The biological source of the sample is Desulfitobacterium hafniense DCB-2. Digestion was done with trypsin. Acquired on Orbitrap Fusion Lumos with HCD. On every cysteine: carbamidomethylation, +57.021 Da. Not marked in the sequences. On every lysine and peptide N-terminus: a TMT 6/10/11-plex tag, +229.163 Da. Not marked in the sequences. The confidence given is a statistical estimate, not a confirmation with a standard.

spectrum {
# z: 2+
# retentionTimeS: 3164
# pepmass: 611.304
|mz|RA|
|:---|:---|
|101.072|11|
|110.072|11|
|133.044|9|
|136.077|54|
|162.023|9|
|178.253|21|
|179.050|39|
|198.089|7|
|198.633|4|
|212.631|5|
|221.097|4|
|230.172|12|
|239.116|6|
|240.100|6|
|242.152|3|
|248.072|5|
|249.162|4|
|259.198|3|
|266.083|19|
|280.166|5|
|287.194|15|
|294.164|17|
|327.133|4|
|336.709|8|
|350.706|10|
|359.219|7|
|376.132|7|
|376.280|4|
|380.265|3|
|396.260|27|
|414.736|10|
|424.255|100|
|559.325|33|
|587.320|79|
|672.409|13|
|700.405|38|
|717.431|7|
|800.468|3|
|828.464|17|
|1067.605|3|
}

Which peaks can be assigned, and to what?
179.050 y1 +C; 266.083 y2 +S; 287.194 b1 +G; 424.255 b2 +H; 587.320 b3 +Y; 700.405 b4 +L; 350.706 b4++; 828.464 b5 +Q; 414.736 b5++; 248.072 y2-H2O; 376.132 y3-H2O; 259.198 a1; 396.260 a2; 559.325 a3; 672.409 a4; 800.468 a5; 242.152 internal LQ; 101.072 Imm-Q; 110.072 Imm-H; 133.044 Imm-C(cam); 136.077 Imm-Y; 230.172 whole tag

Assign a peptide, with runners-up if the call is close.
1. GHYLQQSC (secure)

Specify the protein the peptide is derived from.
2-amino-4-hydroxy-6-hydroxymethyldihydropteridine diphosphokinase (Dhaf_0153, B8FZD8), residues 15 to 22.